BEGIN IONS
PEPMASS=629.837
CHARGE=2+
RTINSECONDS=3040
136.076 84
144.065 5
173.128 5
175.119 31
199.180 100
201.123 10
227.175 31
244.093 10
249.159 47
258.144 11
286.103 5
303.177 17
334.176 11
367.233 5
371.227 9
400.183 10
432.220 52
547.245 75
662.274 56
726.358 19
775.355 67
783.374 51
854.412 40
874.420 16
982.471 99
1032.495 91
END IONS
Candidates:
  IISAVLN(+0.98)DEQR, probability 99%
Monoisotopic mass: 1257.6565 Da; Bonds covered: 8 of 10; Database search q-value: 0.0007; Measured neutral mass: 1257.659 Da
Annotation: internal IS-CO = 173.128, y(1) = 175.119, a(2) = 199.180, internal IS = 201.123, b(2) = 227.175, internal SAV = 258.144, y(2) = 303.177, b(4)-H2O = 367.233, internal ISAV = 371.227, y(3) = 432.220, y(4) = 547.245, y(5) = 662.274, y(6) = 775.355, y(7) = 874.420, y(9) = 1032.495

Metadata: The peptides come from proteins digested with trypsin. Tandem mass spectra were obtained on Q Exactive.